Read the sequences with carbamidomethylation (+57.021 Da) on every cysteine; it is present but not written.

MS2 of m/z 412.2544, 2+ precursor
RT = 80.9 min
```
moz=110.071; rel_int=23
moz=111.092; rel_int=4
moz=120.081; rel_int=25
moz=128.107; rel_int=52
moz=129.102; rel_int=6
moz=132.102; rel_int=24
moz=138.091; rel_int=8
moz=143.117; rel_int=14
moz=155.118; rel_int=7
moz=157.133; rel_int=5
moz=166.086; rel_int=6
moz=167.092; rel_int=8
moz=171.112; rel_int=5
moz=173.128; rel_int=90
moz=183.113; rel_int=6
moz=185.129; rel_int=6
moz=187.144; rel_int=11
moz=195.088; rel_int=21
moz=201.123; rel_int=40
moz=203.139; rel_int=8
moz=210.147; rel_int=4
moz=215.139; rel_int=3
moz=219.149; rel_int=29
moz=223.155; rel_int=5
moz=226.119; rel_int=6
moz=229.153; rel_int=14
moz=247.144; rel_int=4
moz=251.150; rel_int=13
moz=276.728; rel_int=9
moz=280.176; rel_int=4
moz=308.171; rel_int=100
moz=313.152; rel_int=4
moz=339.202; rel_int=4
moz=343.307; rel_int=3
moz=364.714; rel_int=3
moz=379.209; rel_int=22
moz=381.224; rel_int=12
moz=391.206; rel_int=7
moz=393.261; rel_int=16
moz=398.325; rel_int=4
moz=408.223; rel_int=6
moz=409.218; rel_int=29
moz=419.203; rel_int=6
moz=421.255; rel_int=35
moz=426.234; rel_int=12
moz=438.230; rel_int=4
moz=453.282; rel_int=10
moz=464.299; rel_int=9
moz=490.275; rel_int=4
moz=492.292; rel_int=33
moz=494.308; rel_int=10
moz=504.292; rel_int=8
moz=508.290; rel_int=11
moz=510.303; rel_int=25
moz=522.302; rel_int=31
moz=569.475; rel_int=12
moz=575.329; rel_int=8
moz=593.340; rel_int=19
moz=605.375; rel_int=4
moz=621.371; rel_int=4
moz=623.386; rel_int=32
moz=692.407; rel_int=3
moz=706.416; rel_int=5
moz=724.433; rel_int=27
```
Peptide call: VTIGHIAL
Reliability: 99%
Formula: C38H66N10O10
Calculated mass: 822.4963 Da
Precursor mass error: -2.5 ppm
Matched intensity: 51%
Bond coverage: 7 of 7
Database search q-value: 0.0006
From protein: Sister chromatid cohesion protein PDS5 homolog B (PDS5B, Q9NTI5)
Protein positions: 768-775
Peak labels: y1 at 132.102, y2 at 203.139, y4 at 453.282, y5 at 510.303, y6 at 623.386, y7 at 724.433, b2 at 201.123, b5 at 508.290, b6 at 621.371, b7 at 692.407, y2-H2O at 185.129, b2-H2O at 183.113, b5-H2O at 490.275, a2 at 173.128, internal IGH at 308.171, internal GHIA at 379.209, internal TIGH at 409.218, internal IGHI at 421.255, immonium H at 110.071

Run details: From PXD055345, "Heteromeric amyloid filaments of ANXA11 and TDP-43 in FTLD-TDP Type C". Biological source: Homo sapiens. Experimental condition: material: prefrontal cortex, sarkosyl-insoluble filament extract; clinical group: FTLD-TDP type C; extract: sarkosyl-insoluble, chymotrypsin digest; fraction: 4. The protease here was chymotrypsin. Fragmentation by HCD; spectra measured on Q Exactive Plus.